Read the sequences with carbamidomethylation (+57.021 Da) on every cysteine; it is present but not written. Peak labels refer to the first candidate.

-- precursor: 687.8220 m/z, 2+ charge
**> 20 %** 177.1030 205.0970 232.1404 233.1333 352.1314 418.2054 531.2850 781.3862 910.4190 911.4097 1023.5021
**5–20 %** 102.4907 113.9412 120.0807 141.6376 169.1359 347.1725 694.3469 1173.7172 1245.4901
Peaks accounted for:
| m/z | ion |
|---|---|
| 232.1404 | y2 |
| 347.1725 | y3 |
| 418.2054 | y4 |
| 531.2850 | y5 |
| 694.3469 | y6 |
| 781.3862 | y7 |
| 910.4190 | y8 |
| 1023.5021 | y9 |
| 205.0970 | b2 |
| 352.1314 | b3 |
| 177.1030 | a2 |
| 120.0807 | Imm-F |
Leading candidate: GFM(ox)IESYLADGR (very strong)
PTMs: oxidation on M3
Elemental formula: C60H91N15O20S
Theoretical neutral mass: 1373.6286 Da
Error: +0.7 ppm
Share of listed intensity explained: 76%
Bonds covered: 9 of 11
From protein: Phospho-2-dehydro-3-deoxyheptonate aldolase (SPD_1510, A0A0H2ZNQ6)
Location: 298-309
Protein's organism: Streptococcus pneumoniae
Measured neutral mass: 1373.629 Da

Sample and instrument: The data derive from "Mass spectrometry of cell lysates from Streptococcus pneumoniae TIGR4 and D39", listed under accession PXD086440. The study covers Streptococcus pneumoniae TIGR4 and Streptococcus pneumoniae D39. Cell lysates of Streptococcus pneumoniae strains TIGR4, a TIGR4 prp deletion mutant and D39 were fractionated by size-exclusion chromatography to identify an unknown protease. Protein bands from SDS-PAGE of the collected fractions were excised and identified by LC-MS/MS. The protein sample was treated with trypsin for digestion. The experiment used Q Exactive HF as its mass spectrometer.